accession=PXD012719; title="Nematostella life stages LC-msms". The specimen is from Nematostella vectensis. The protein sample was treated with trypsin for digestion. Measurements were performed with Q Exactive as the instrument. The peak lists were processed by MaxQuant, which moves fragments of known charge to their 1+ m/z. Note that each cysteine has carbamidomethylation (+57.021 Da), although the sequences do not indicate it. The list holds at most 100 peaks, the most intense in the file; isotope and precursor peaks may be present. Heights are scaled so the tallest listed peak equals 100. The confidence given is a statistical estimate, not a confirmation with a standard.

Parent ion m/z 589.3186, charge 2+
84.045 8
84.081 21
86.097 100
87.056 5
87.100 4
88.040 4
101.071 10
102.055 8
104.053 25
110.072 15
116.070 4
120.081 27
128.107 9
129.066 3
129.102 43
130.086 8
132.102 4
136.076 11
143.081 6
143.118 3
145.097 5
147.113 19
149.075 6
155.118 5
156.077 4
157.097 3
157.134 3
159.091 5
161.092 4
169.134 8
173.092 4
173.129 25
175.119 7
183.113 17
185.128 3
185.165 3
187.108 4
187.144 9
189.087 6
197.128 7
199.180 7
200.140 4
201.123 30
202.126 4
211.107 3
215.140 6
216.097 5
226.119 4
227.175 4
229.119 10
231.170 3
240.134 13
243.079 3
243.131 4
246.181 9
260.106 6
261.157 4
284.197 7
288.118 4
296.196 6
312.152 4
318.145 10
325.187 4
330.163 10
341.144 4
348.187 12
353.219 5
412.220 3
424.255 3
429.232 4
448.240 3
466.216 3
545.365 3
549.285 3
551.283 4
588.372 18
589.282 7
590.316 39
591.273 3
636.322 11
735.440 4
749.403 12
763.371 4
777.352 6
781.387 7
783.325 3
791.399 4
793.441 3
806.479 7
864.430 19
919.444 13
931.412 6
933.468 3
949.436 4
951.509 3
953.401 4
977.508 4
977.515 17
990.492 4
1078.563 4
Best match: VTLDLSTSDVK
Certainty: 99%
Calculated mass: 1176.6238 Da; Bonds covered: 9 of 10; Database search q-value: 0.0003; Source protein: Kazal-like domain-containing protein (NEMVEDRAFT_v1g196762, A7RGA2); Protein's organism: Nematostella vectensis; Stretches of unproven order: S8-D9
Identified fragments: K-NH3 immonium (84.081) | L/I immonium (86.097) | L/I immonium+i (87.100) | D immonium (88.040) | y1-H2O (129.102) | y1-NH3 (130.086) | y1 (147.113) | a2 (173.129) | b2-H2O (183.113) | b2 (201.123) | b2+i (202.126) | y2 (246.181) | b3-H2O (296.196) | TLD internal (330.163) | b4 (429.232) | y4 (448.240) | y5 (549.285) | y6 (636.322) | y7 (749.403) | y8 (864.430) | y9 (977.515) | y10 (1078.563)